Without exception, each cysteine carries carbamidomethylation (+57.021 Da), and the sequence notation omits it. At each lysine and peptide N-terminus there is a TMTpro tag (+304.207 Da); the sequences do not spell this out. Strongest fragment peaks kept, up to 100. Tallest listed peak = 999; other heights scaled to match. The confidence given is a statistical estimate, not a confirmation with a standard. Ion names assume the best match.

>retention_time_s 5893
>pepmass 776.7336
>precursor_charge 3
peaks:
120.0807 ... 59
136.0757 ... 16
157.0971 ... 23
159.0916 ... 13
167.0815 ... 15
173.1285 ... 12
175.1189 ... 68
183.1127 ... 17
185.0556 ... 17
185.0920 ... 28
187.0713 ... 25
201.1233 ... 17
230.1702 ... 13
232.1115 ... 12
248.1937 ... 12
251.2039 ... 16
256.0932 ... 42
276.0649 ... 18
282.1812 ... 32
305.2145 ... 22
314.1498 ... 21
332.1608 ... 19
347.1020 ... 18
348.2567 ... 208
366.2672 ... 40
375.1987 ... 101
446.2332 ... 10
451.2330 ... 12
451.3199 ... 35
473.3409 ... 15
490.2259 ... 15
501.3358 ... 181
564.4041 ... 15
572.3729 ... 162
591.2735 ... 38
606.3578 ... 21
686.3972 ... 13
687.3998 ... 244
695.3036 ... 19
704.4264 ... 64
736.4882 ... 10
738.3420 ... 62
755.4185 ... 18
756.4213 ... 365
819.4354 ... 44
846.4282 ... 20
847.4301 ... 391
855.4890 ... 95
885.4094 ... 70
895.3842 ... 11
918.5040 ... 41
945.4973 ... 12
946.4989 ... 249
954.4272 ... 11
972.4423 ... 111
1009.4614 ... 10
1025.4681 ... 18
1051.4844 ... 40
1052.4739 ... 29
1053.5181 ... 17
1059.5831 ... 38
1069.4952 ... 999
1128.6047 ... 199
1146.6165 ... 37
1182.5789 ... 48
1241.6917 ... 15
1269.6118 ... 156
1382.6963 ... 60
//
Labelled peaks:
y1	175.1189
y3	375.1987
y4	490.2259
y5	591.2735
y6	738.3420
y7	885.4094
y8	972.4423
y9	1069.4952
y10	1182.5789
y11	1269.6118
y12	1382.6963
b2	501.3358
b3	572.3729
b4	687.3998
b5	847.4301
b6	946.4989
b7	1059.5831
b8	1146.6165
y8-H2O	954.4272
y9-H2O	1051.4844
y9-NH3	1052.4739
b8-H2O	1128.6047
b9-H2O	1241.6917
a2	473.3409
a5	819.4354
a6	918.5040
internal-PS-CO	157.0971
internal-PS-H2O	167.0815
internal-IS-CO	173.1285
internal-IS-H2O	183.1127
internal-PS	185.0920
internal-AD	187.0713
internal-IS	201.1233
internal-DC	276.0649
internal-PSF-H2O	314.1498
internal-PSF	332.1608
internal-ADC	347.1020
internal-PSFFTD	695.3036
F immonium	120.0807
whole tag	305.2145
Candidates, best first: {"PVADCVISIPSFFTDAER": 0.99}
Modified residues: only the fixed ones; Molecular formula: C98[13C]7H163N23[15N]2O32S; Calculated mass: 2327.1792 Da; Intensity explained: 76%; Bonds covered: 15 of 17; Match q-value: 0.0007; From protein: Heat shock 70 kDa protein 4L (Hspa4l, F7F2F3); Observed mass: 2327.179 Da

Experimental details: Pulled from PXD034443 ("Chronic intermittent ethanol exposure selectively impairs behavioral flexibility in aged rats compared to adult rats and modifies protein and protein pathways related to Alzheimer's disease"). Organism of origin: Rattus norvegicus. Recorded for this sample: material: hippocampus; time: aged (70 weeks old at start); tmt mix: ethanol gavage and water gavage rats; fraction: 7. Proteolysis: trypsin. Mass spectrometer: Q Exactive HF.